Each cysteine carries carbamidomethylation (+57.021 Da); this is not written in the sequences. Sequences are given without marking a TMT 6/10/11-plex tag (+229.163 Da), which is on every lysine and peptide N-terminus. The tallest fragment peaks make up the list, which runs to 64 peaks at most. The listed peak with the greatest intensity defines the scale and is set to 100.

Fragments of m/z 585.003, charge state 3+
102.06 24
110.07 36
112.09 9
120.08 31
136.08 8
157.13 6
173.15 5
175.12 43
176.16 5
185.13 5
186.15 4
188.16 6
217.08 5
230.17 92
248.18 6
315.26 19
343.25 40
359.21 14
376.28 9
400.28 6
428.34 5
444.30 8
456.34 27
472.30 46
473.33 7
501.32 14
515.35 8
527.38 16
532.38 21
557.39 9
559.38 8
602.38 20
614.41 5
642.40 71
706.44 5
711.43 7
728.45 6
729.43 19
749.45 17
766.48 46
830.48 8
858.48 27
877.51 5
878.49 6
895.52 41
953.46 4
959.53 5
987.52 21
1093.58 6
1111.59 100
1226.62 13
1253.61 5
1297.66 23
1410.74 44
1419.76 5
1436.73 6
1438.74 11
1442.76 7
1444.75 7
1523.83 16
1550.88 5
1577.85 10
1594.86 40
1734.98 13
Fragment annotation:
- y1 +R, 175.12
- y2 +K, 532.38
- y4 +FS, 766.48
- y5 +E, 895.52
- y7 +SE, 1111.59
- y8 +D, 1226.62
- y9 +A, 1297.66
- y10 +L, 1410.74
- b1 +L, 343.25
- b2 +L, 456.34
- b3 +A, 527.38
- b4 +D, 642.40
- b5 +S, 729.43
- b6 +E, 858.48
- b7 +E, 987.52
- y2-NH3, 515.35
- y3-NH3, 602.38
- y4-NH3, 749.45
- y5-H2O, 877.51
- y5-NH3, 878.49
- y7-H2O, 1093.58
- b5-H2O, 711.43
- a1, 315.26
- a2, 428.34
- a4, 614.41
- a6, 830.48
- a7, 959.53
- int(LA-CO), 157.13
- int(LA), 185.13
- int(SE), 217.08
- imm(E), 102.06
- imm(R-NH3), 112.09
- imm(F), 120.08
- cleaved tag, 230.17
Likeliest peptide: LLADSEEFSKR
Match confidence: confident
Calculated monoisotopic mass: 1751.9823 Da
Explained intensity: 72%
Bond coverage: 9 of 10
Neutral mass: 1751.987 Da
Order not fixed by the main ion series: F8-S9

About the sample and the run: The sample was obtained from Staphylococcus aureus. Conditions of this sample: tmt mix: ticagrelor doses and temperatures (2D thermal proteome profiling). Proteins were proteolysed with trypsin. Instrument | Q Exactive.